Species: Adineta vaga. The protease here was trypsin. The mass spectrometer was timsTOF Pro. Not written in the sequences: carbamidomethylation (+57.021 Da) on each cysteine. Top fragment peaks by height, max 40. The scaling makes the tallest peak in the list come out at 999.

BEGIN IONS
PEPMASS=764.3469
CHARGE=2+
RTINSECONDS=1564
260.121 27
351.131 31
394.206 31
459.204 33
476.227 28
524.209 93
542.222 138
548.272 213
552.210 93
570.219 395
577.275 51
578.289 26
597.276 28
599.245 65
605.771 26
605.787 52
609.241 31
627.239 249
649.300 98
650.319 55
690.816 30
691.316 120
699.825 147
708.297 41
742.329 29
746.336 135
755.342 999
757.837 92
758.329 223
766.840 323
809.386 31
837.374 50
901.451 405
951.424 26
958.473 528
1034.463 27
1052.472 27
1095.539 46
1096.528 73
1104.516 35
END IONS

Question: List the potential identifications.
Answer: ETSDHGPINTWDR - confident

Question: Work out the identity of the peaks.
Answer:
mz,ion
459.20,y3-NH3+
476.23,y3+
542.22,a5+
548.27,y9++
552.21,b5-H2O+
570.22,b5+
577.28,y4+
597.28,y10-NH3++
599.25,a6+
605.79,y10++
627.24,b6+
649.30,y11++
690.82,y12-H2O++
691.32,y5+
699.83,y12++
755.34,parent-H2O++
809.39,a8+
837.37,b8+
901.45,y7+
951.42,b9+
958.47,y8+
1034.46,b10-H2O+
1052.47,b10+
1095.54,y9+